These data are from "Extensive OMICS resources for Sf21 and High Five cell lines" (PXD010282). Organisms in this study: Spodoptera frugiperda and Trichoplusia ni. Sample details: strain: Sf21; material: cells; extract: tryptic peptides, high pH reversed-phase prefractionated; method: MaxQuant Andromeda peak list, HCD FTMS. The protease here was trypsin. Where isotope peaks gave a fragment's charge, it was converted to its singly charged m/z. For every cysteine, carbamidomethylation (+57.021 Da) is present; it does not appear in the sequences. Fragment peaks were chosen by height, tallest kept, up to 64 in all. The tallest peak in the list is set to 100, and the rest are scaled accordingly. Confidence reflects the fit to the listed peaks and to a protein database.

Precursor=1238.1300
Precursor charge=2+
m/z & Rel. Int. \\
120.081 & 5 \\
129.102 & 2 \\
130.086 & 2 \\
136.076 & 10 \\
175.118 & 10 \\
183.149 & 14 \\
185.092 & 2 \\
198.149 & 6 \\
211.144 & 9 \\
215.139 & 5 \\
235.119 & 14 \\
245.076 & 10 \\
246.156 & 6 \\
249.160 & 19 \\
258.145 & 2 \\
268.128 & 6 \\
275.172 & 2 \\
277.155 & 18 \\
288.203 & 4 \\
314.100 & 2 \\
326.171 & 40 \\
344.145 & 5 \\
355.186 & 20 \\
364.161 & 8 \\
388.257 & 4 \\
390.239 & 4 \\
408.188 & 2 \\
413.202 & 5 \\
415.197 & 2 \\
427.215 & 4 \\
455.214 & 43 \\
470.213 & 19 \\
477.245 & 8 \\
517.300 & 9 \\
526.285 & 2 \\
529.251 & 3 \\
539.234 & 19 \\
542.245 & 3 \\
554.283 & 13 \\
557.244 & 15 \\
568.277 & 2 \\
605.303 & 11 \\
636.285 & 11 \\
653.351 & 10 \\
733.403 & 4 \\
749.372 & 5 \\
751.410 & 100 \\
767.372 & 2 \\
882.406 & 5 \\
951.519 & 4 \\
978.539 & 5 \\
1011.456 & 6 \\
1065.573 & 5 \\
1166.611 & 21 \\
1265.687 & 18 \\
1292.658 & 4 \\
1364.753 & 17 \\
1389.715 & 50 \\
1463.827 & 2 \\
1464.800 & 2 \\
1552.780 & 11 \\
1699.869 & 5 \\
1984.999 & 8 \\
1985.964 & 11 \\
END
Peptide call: YILTPSTFYPGQEGPFFLELR
P(correct): 0.99
Modifications: none
Molecular formula: C120H171N25O32
Matched intensity: 20%
Cleavages seen: 8 of 20
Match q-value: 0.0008
Order not fixed by the main ion series: Y1-I2, T4-F8, G11-E13, G14-E19
Labelled peaks: y(12) (1389.715), a(2) (249.160), b(2) (277.155), y(13) (1552.780), y(1) (175.118), imm(Y) (136.076), imm(F) (120.081), y(8) (978.539), y(11) (1292.658), b(3) (390.239), y(2) (288.203)